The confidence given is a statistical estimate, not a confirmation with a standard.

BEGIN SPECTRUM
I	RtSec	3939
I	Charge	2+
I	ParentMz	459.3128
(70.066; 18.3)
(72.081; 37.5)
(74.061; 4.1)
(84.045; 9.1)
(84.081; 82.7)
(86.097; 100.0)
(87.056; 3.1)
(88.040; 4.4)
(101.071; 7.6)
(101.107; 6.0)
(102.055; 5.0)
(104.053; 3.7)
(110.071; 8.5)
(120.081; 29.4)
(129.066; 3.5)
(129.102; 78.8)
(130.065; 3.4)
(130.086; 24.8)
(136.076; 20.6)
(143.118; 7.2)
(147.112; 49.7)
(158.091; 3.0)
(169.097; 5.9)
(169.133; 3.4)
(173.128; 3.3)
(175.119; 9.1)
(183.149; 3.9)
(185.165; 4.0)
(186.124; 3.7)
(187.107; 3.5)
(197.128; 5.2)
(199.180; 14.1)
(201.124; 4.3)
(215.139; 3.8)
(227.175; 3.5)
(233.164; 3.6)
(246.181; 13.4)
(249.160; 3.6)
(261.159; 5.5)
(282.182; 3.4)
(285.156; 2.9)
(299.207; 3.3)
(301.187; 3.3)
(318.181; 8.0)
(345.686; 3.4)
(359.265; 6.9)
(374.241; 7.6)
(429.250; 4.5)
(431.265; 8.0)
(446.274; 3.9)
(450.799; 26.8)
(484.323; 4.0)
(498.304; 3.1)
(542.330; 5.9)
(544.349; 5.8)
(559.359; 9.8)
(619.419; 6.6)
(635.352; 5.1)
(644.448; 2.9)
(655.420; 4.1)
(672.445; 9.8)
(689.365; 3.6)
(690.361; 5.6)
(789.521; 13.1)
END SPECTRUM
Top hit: KGIFILVK
ID confidence: 50%
Other possibilities: KGLFILVK (50%)
I/L variants: identical fragment masses.
Annotated peaks (best match): L/I immonium (86.097), K-NH3 immonium (84.081), y1-H2O (129.102), y1 (147.112), V immonium (72.081), F immonium (120.081), precursor-NH3++ (450.799), y1-NH3 (130.086), int(IL-CO) (199.180), y2 (246.181), y7 (789.521), b5 (559.359), b6 (672.445), int(GIFI) (431.265), int(GIF) (318.181), int(IFI) (374.241), y3 (359.265), y5 (619.419), a1 (101.107), b5-NH3 (542.330), b2-NH3 (169.097), int(IF) (261.159), b4-NH3 (429.250), b6-NH3 (655.420), b4 (446.274), b2 (186.124), int(IF-CO) (233.164), int(IL) (227.175), b3-NH3 (282.182), b3 (299.207), a6 (644.448)

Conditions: Proteolytic enzyme: trypsin.